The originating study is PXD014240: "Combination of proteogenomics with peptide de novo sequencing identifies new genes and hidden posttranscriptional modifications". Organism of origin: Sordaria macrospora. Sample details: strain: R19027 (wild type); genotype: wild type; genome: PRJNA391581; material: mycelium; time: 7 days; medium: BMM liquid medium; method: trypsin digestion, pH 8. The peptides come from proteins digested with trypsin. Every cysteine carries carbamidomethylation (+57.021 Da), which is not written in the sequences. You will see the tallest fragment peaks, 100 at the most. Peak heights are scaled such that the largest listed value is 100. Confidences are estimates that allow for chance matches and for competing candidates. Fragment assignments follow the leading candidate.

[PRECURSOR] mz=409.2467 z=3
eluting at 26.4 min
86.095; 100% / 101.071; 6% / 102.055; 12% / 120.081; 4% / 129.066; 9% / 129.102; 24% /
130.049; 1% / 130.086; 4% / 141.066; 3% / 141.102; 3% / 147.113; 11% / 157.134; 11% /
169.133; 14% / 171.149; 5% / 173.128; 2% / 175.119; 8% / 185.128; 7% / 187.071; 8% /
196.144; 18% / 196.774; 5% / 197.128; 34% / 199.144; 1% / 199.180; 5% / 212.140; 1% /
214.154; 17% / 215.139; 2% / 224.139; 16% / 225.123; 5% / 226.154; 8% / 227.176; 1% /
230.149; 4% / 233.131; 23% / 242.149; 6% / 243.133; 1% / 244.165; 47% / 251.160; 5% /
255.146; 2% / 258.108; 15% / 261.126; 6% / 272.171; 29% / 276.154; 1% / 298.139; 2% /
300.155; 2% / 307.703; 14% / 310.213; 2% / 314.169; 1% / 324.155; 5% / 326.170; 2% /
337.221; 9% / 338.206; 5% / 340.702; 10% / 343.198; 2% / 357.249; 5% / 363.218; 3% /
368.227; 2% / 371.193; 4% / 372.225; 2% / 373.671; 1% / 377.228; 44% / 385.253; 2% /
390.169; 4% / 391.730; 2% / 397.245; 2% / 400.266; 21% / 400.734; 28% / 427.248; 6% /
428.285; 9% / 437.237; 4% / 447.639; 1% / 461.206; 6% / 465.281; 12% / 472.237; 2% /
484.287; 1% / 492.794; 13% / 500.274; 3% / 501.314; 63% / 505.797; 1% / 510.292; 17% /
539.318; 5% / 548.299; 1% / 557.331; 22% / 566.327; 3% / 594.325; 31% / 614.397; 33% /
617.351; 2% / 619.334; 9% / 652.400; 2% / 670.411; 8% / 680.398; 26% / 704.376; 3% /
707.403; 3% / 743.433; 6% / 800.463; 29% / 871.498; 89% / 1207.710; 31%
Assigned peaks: y(1) 175.12, y(2) 272.17, y(3) 400.27, y(4) 501.31, y(4)²⁺ 251.16, y(5) 614.40, y(5)²⁺ 307.70, y(6) 743.43, y(6)²⁺ 372.23, y(7) 800.46, y(7)²⁺ 400.73, y(8) 871.50, y(9)²⁺ 492.79, b(2) 242.15, y(2)-NH3 255.15, y(4)-NH3 484.29, y(6)-H2O²⁺ 363.22, y(7)-H2O²⁺ 391.73, y(8)-H2O²⁺ 427.25, b(2)-H2O 224.14, b(2)-NH3 225.12, b(3)-H2O 337.22, b(3)-NH3 338.21, b(5)-H2O 465.28, b(6)-H2O 594.33, b(7)-H2O 707.40, a(1) 101.07, a(2) 214.15, internal-AG 129.07, internal-IA-CO 157.13, internal-IA 185.13, internal-GE 187.07, internal-LT-H2O 197.13, internal-LI-CO 199.18, internal-TK-H2O 212.14, internal-LT 215.14, internal-KP 226.15, internal-LI 227.18, internal-TK 230.15, internal-EL 243.13, internal-AGE 258.11, internal-GEL 300.16, internal-IAGE 371.19, immonium L/I 86.10, immonium E 102.06
Best match: QLIAGELTKPR
Estimated confidence: 0.99
Modified residues: none
Backbone bonds with an ion: 9 of 10
Precursor neutral mass: 1224.718 Da